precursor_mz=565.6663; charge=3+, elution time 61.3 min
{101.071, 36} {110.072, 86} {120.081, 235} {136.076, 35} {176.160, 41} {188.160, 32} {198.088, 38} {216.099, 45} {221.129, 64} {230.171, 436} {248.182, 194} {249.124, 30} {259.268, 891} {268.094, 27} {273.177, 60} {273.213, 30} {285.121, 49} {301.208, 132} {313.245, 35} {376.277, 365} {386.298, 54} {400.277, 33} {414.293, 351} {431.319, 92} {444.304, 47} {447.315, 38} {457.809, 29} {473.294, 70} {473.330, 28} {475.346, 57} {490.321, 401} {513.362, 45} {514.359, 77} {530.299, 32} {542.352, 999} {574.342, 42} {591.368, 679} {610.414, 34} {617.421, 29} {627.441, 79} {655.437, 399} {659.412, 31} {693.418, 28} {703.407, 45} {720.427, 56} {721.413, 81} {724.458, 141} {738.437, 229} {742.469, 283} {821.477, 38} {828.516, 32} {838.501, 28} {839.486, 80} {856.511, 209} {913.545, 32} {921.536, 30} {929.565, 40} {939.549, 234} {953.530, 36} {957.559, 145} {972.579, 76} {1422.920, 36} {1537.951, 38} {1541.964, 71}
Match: [TMT6plex]-AIQISNTFTNK[TMT6plex] [0.99]
Modified residues: a TMT 6/10/11-plex tag on the N-terminus and a TMT 6/10/11-plex tag on K11; Elemental formula: C70[13C]8H129N17[15N]2O22; Monoisotopic mass: 1693.9769 Da; Backbone bonds with an ion: 10 of 10; Protein match: 2,3-bisphosphoglycerate-independent phosphoglycerate mutase (gpmI, P39773); Location: 265-275; Neutral mass: 1693.977 Da
Fragment annotation: y1 376.277, y2 490.321, y3 591.368, y4 738.437, y5 839.486, y6 953.530, b1 301.208, b2 414.293, b3 542.352, b4 655.437, b5 742.469, b6 856.511, b7 957.559, y2-17 473.294, y3-17 574.342, y4-18 720.427, y4-17 721.413, y5-18 821.477, b5-18 724.458, b6-18 838.501, b7-18 939.549, a1 273.213, a2 386.298, a3 514.359, a4 627.441, a6 828.516, a7 929.565, int(NT-18) 198.088, int(NT) 216.099, int(TF-28) 221.129, int(TF) 249.124, imm(Q) 101.071, imm(F) 120.081, whole tag 230.171

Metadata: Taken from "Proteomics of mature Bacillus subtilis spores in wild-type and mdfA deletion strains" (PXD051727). The origin of the sample is Bacillus subtilis PY79. Sample details: strain: PY79; material: mature spores; extract: high pH reversed-phase peptide fraction; fraction: 7. The digesting enzyme was trypsin. Instrument used: Orbitrap Fusion.